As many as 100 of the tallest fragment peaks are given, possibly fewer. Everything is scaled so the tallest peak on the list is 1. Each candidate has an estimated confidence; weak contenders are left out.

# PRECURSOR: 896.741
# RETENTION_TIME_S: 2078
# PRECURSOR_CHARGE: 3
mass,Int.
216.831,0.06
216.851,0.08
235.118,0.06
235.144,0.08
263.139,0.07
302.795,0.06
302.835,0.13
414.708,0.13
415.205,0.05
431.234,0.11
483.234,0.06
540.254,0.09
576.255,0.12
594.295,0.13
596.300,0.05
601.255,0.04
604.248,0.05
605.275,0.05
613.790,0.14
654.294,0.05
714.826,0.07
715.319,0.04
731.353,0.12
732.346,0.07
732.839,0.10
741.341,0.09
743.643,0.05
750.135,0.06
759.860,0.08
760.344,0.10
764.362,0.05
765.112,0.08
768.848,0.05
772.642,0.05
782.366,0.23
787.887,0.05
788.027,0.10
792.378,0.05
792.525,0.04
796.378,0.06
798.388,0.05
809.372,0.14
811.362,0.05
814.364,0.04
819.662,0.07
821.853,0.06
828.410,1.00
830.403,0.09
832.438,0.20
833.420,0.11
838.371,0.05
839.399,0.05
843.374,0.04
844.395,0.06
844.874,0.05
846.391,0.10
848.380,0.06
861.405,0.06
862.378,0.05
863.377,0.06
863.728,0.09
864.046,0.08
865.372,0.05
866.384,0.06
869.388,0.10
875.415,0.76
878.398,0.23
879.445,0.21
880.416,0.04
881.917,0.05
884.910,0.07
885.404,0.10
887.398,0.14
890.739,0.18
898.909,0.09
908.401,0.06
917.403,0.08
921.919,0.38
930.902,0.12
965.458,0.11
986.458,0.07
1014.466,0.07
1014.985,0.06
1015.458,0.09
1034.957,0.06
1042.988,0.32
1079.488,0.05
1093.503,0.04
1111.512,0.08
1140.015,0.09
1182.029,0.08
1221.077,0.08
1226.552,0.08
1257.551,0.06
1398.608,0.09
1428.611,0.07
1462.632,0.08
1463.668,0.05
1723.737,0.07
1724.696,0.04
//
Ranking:
  VYM[+15.9949]GHGGKPW[+31.9898]VSDFNHPHYQAGR | 0.85
  none of these | 0.15
Molecular formula: C120H166N36O34S | Theoretical neutral mass: 2687.2088 Da | Explained intensity: 44% | Bond coverage: 16 of 22 | Organism: Mus musculus
Assignments: 235.144 (a2); 263.139 (b2); 414.708 (y7^2+); 431.234 (y4); 483.234 (y8^2+); 540.254 (y9^2+); 576.255 (a5); 594.295 (y5); 604.248 (b5); 605.275 (y10-NH3^2+); 613.790 (y10^2+); 654.294 (b7-CH4SO); 714.826 (y12^2+); 731.353 (y6); 764.362 (y13^2+); 828.410 (y7); 846.391 (b8); 862.378 (b15^2+); 879.445 (b9-CH4SO); 890.739 (parent-H2O^3+); 921.919 (y15^2+); 930.902 (b16^2+); 965.458 (y8); 1014.466 (y17^2+); 1042.988 (y18^2+); 1079.488 (y9); 1111.512 (y19^2+); 1140.015 (y20^2+); 1226.552 (y10); 1257.551 (b22^2+); 1428.611 (y12); 1462.632 (b13); 1723.737 (b15)

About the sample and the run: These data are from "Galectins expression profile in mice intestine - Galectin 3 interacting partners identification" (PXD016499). The material is from Mus musculus. Proteins were subjected to digestion with trypsin. Fragment ions were generated by HCD.